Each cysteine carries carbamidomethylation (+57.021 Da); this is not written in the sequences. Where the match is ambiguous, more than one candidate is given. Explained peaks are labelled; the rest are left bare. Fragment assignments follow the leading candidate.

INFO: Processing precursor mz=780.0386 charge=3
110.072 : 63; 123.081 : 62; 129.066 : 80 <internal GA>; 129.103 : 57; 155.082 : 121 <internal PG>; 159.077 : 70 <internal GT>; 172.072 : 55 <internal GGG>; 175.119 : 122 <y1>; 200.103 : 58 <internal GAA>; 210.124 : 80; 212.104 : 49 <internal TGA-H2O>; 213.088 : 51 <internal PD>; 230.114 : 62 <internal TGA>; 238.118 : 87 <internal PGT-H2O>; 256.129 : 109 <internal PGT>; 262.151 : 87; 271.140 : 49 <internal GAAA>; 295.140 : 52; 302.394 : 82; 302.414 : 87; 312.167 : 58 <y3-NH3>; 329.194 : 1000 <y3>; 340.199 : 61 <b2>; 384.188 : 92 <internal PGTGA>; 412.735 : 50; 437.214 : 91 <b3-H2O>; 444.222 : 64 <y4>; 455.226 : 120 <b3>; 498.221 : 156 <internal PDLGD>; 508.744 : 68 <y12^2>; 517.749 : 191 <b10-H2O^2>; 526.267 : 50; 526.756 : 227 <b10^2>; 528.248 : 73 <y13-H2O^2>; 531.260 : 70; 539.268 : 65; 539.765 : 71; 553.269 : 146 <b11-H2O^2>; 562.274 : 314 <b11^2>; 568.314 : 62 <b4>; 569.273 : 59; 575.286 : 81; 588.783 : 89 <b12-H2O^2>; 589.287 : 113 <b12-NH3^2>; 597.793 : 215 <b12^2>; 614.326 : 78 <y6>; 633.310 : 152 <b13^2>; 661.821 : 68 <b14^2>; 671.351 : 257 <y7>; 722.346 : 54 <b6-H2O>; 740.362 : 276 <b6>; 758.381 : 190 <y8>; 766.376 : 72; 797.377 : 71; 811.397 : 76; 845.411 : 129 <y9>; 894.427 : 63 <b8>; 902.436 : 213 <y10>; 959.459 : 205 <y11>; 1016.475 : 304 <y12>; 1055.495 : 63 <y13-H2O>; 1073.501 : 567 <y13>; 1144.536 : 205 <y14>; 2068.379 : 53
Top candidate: K(gg)PDLGDPGTGAAAGGGGSSGGLDGPR (confidence 99%)
Modifications: a diglycine remnant of ubiquitin on K1 | Theoretical neutral mass: 2337.0945 Da | Mass error: -0.2 ppm | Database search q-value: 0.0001 | From protein: PAN2-PAN3 deadenylation complex subunit PAN3 (PAN3, Q58A45) | Location: 116-141 | Protein's organism: Homo sapiens | Observed mass: 2337.094 Da

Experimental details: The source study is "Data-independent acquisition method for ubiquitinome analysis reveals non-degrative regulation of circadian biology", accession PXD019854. In terms of species, the sample is from Homo sapiens. Experimental condition: strain: U2OS; material: cells; treatment: MG132 (proteasome inhibitor); dose: 10 µM; time: 4 h; medium: DMEM with 10% fetal bovine serum; extract: diGly (K-ε-GG) antibody enrichment; fraction: pool P1. Protease for the digest: trypsin. Acquisition: HCD on Q Exactive.